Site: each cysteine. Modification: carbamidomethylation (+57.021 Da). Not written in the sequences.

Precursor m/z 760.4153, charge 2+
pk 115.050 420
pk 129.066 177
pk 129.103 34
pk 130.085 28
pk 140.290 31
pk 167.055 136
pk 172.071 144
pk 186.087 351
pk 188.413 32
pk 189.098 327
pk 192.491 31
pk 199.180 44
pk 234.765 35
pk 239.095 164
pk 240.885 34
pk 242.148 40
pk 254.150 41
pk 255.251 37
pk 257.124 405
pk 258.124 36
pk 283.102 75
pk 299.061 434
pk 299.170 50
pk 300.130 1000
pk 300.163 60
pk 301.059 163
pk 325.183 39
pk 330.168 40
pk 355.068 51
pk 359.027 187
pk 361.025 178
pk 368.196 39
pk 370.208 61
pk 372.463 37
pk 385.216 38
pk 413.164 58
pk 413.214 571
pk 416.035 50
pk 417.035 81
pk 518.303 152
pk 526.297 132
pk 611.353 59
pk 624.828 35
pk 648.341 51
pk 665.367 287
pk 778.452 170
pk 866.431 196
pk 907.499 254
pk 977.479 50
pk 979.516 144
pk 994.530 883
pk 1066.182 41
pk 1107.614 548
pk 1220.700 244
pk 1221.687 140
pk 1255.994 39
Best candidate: [+43.0058]-AGQLLSELFTNRK, 0.80; [+43.0058]-AGQLISELFTNRK, 0.20
Interpreted peaks (top candidate):
300.130  b3
994.530  y8
413.214  b4
1107.614  y9
115.050  b1
186.087  int GQ
665.367  y5
907.499  y7
1220.700  y10
778.452  y6
518.303  y4
172.071  b2
526.297  b5
283.102  b3-NH3
648.341  y5-NH3
299.170  int GQL
242.148  int QL
330.168  int LSE
385.216  a4
129.103  y1-H2O
130.085  y1-NH3

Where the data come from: In terms of species, the sample is from Homo sapiens. Sample details: material: lung tissue; clinical group: lung squamous cell carcinoma tumor; method: label-free LC-MS/MS, Q Exactive, basic reversed-phase fractionation; fraction: bRPLC fraction 09. Digestion protease: trypsin. Dissociation method: HCD.